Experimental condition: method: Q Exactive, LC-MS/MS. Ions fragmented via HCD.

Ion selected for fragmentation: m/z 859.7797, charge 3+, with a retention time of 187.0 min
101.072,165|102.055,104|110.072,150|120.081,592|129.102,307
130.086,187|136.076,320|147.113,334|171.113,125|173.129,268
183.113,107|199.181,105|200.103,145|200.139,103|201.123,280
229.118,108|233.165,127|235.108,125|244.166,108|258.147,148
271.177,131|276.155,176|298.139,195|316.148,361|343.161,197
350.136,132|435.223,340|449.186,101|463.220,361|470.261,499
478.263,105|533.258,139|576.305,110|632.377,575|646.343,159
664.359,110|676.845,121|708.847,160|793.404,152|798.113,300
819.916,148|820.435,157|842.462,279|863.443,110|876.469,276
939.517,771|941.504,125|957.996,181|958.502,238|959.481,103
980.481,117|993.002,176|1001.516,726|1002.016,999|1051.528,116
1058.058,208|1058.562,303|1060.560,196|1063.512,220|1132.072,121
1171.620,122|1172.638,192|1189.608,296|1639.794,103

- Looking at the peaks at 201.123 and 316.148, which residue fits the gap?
  gap=115.025; residue=aspartate (D); residue mass=115.027

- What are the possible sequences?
  LSDFISYLQREATNPPVIQEEK
Est. probability: 99%

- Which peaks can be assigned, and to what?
  101.07 -> imm(Q), 102.06 -> imm(E), 120.08 -> imm(F), 129.10 -> y1-18, 130.09 -> y1-17, 136.08 -> imm(Y), 147.11 -> y1, 173.13 -> a2, 183.11 -> b2-18, 201.12 -> b2, 258.15 -> y2-18, 276.16 -> y2, 298.14 -> b3-18, 316.15 -> b3, 350.14 -> int. SDF, 435.22 -> a4, 463.22 -> b4, 470.26 -> y8^2, 533.26 -> y4, 576.31 -> b5, 646.34 -> y5, 676.85 -> b11^2, 819.92 -> b14^2, 842.46 -> y7, 876.47 -> y15^2, 939.52 -> y8, 958.00 -> y16^2, 958.50 -> y16^2 M+1, 993.00 -> y17-17^2, 1001.52 -> y17^2, 1002.02 -> y17^2 M+1, 1058.06 -> y18^2, 1058.56 -> y18^2 M+1

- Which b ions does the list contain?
  b2, b3, b4, b5, b11 and b14.

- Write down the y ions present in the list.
  y1, y2, y4, y5, y7, y8, y15, y16, y17 and y18.